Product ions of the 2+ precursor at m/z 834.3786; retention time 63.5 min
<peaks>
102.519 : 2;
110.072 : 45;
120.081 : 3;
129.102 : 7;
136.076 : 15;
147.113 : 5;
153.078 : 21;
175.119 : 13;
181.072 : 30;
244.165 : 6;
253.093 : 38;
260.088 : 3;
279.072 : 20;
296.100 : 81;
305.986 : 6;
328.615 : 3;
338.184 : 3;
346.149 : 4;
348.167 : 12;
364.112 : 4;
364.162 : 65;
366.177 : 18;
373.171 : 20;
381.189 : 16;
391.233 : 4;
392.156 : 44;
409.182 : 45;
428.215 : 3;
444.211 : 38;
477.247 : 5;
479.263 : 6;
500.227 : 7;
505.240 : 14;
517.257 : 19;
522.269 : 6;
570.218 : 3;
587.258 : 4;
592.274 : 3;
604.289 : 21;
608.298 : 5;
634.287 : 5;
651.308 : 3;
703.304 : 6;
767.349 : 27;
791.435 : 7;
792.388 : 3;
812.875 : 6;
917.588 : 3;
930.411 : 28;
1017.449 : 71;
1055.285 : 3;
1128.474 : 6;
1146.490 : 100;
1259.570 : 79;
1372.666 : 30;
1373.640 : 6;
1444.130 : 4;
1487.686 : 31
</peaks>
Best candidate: [+43.0058]-HDIIESYYSPNMR (90%)
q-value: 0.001
Organism: Clostridioides difficile
Stretches of unproven order: P10-M12
Assigned peaks:
- immonium H, 110.072
- immonium Y, 136.076
- a1, 153.078
- y1, 175.119
- b1, 181.072
- b2, 296.100
- a3, 381.189
- b3, 409.182
- y4-NH3, 500.227
- y4, 517.257
- b4, 522.269
- y5-NH3, 587.258
- y5, 604.289
- b5, 651.308
- y6, 767.349
- y7, 930.411
- y8, 1017.449
- y9-H2O, 1128.474
- y9, 1146.490
- y10, 1259.570
- y11, 1372.666
- y12, 1487.686

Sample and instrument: Sample source (organism): Clostridioides difficile 630. Conditions of this sample: strain: 630; material: spores; extract: total spore proteins, urea 8 M. Digestion was done with trypsin. For these measurements the instrument was Q Exactive HF and fragmentation was done by HCD.